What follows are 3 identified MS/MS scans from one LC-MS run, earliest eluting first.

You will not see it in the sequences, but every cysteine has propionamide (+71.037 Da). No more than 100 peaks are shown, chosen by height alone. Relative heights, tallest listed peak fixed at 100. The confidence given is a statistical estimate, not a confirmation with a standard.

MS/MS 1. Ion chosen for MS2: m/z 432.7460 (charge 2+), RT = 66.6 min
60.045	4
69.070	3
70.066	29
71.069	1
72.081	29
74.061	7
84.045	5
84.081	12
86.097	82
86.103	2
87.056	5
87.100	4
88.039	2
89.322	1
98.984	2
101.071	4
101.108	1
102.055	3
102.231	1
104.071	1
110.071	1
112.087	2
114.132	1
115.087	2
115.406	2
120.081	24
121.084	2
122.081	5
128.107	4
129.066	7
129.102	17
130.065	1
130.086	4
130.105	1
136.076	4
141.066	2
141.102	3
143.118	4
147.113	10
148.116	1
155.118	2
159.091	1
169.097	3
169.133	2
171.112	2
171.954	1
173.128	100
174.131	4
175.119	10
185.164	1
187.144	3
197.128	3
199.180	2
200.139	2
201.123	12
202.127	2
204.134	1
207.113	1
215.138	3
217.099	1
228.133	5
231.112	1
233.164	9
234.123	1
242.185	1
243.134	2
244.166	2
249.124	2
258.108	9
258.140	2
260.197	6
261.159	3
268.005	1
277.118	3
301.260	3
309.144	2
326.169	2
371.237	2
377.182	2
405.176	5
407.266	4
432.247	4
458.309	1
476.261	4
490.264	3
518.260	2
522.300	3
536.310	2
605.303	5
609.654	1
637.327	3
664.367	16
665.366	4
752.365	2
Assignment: SLGAEFLK (prob. 99%)
Source protein: proton-translocating NAD(P)(+) transhydrogenase (PANT1444_LOCUS2863, A0A7S0E2C6)
Observed mass: 863.477 Da
Fragment assignments: 60.05 [a1], 84.05 [imm E-H2O], 84.08 [imm K-NH3], 86.10 [imm L/I], 87.10 [imm L/I isotope], 101.07 [int GA-CO], 101.11 [imm K], 102.06 [imm E], 120.08 [imm F], 121.08 [imm F isotope], 129.07 [int GA], 129.10 [y1-H2O], 130.09 [y1-NH3], 130.11 [y1-H2O isotope], 143.12 [int LG-CO], 147.11 [y1], 148.12 [y1 isotope], 171.11 [int LG], 173.13 [a2], 174.13 [a2 isotope], 201.12 [b2], 202.13 [b2 isotope], 233.16 [int FL-CO], 242.19 [y2-H2O], 249.12 [int EF-CO], 258.11 [int GAE], 260.20 [y2], 261.16 [int FL], 277.12 [int EF], 405.18 [int GAEF], 407.27 [y3], 536.31 [y4], 664.37 [y6], 665.37 [y6 isotope]

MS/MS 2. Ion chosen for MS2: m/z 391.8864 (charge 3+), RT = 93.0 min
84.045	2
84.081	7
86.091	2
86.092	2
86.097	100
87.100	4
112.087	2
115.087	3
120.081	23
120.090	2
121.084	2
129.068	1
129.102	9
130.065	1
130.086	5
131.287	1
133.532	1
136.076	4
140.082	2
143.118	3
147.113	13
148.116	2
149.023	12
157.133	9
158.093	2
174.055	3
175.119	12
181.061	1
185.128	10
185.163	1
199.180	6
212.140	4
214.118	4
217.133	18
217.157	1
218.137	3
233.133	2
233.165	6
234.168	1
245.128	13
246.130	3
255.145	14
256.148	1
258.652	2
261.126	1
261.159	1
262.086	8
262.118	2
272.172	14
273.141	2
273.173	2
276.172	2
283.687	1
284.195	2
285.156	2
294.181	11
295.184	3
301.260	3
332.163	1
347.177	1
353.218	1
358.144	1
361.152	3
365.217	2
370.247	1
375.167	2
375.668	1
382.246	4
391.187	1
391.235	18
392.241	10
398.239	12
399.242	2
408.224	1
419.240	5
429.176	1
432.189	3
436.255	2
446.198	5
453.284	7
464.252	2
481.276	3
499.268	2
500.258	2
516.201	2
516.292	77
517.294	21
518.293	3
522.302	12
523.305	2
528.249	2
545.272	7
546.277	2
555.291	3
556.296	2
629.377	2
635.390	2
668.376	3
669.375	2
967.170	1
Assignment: LAVNM(+15.99)IPFPR (prob. 99%)
Observed mass: 1172.637 Da
Fragment assignments: 86.10 [imm L/I], 87.10 [imm L/I isotope], 112.09 [imm R-NH3], 120.08 [imm F], 121.08 [imm F isotope], 157.13 [a2], 158.09 [y1-NH3], 175.12 [y1], 185.13 [b2], 214.12 [int VN], 217.13 [int PF-CO], 218.14 [int PF-CO isotope], 233.13 [int M(+15.99)I-CO], 245.13 [int PF], 246.13 [int PF isotope], 255.15 [y2-NH3], 256.15 [y2-NH3 isotope], 258.65 [y4++], 261.13 [int M(+15.99)I], 262.09 [int NM(+15.99)], 272.17 [y2], 273.17 [y2 isotope], 284.20 [b3], 285.16 [int AVN], 361.15 [int VNM(+15.99)], 370.25 [a4], 375.17 [int NM(+15.99)I], 398.24 [b4], 399.24 [b4 isotope], 419.24 [y3], 432.19 [int AVNM(+15.99)], 481.28 [b5-CH4SO], 499.27 [y4-NH3], 516.29 [y4], 517.29 [y4 isotope], 518.29 [y4 2nd isotope], 528.25 [b5-NH3], 545.27 [b5], 546.28 [b5 isotope], 629.38 [y5]

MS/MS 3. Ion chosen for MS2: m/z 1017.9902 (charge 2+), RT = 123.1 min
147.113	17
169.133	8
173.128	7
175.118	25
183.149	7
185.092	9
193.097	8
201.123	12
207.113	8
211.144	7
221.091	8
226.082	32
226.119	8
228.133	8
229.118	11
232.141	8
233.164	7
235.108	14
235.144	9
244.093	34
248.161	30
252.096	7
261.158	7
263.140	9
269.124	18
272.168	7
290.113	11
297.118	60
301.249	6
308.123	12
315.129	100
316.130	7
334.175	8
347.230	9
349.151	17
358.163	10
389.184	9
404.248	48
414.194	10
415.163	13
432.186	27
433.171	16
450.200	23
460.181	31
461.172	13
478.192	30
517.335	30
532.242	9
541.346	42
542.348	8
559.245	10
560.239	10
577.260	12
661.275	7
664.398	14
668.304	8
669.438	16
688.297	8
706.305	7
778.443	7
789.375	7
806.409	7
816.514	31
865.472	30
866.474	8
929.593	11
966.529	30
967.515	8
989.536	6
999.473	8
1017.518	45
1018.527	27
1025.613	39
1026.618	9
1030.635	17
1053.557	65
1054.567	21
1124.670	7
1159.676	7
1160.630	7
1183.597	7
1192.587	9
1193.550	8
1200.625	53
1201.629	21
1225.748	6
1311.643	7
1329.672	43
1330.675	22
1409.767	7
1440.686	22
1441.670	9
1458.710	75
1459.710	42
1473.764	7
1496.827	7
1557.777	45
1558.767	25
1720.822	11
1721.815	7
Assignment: ENAYVEEFSTSNFLGVTK (prob. 99%)
Source protein: Branched-chain-amino-acid transaminase (PANT1444_LOCUS1617, A0A7S0H6X8)
Observed mass: 2033.966 Da
Fragment assignments: 147.11 [y1], 173.13 [int VT-CO], 201.12 [int VT], 207.11 [int AY-CO], 226.08 [b2-H2O], 229.12 [int VE], 233.16 [int FL-CO], 235.11 [int AY], 235.14 [int YV-CO], 244.09 [b2], 248.16 [y2], 261.16 [int FL], 263.14 [int YV], 297.12 [b3-H2O], 315.13 [b3], 316.13 [b3 isotope], 334.18 [int AYV], 347.23 [y3], 349.15 [int NAY], 358.16 [int VEE], 404.25 [y4], 450.20 [a4], 460.18 [b4-H2O], 478.19 [b4], 517.34 [y5], 559.25 [b5-H2O], 560.24 [b5-NH3], 577.26 [b5], 664.40 [y6], 688.30 [b6-H2O], 706.31 [b6], 778.44 [y7], 865.47 [y8], 866.47 [y8 isotope], 966.53 [y9], 1053.56 [y10], 1054.57 [y10 isotope], 1183.60 [y11-NH3], 1200.63 [y11], 1201.63 [y11 isotope], 1329.67 [y12], 1330.68 [y12 isotope], 1440.69 [y13-H2O], 1441.67 [y13-NH3], 1458.71 [y13], 1459.71 [y13 isotope], 1557.78 [y14]

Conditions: The study isolates and characterises a virophage (PgVV-14T) that co-infects the alga Phaeocystis globosa together with the giant virus PgV-14T. Proteomics was done on purified viral particles, a virophage-only lysate, and infected versus control cells at early, middle and late infection (4, 6 and 8 h). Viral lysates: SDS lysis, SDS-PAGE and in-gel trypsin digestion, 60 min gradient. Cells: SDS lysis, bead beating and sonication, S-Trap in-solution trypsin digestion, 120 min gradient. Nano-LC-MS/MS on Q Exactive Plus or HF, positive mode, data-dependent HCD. Conditions of this sample: method: Q Exactive HF. The peptides result from digestion with trypsin. The fragmentation method was HCD.